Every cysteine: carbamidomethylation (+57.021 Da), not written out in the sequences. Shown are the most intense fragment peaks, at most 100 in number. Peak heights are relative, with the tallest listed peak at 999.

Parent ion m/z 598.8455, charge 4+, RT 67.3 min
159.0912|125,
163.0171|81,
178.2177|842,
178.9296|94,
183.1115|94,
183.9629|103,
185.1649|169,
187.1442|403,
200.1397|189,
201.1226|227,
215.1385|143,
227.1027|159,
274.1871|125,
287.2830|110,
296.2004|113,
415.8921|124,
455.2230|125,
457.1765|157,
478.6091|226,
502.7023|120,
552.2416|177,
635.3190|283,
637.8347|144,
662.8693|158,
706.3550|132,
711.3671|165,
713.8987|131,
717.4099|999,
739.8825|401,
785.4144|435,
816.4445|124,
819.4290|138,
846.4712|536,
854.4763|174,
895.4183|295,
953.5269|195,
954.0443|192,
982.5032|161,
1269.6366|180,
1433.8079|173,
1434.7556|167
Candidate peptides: {"GISTKPVYIPEVELNHKLIK(+114.04)": "50%", "GISTKPVYIPEVELNHK(+114.04)LIK": "5%", "something else": "45%"}
The site of the modification is ambiguous.
Neutral mass: 2391.353 Da
Labelled peaks, taking the likeliest candidate:
ion	m/z
y11++	717.4099
b8	846.4712
y11+++	478.6091
b17++	953.5269
y11	1433.8079

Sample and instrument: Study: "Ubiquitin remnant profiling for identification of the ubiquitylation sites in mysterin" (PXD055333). The biological source of the sample is Homo sapiens. Sample details: strain: HEK293T; material: cells; genotype: mysterin wild type overexpression; extract: K-ε-GG ubiquitin remnant peptide enrichment. Proteins were digested with trypsin. Fragment spectra were generated by HCD and measured on Orbitrap Fusion Lumos.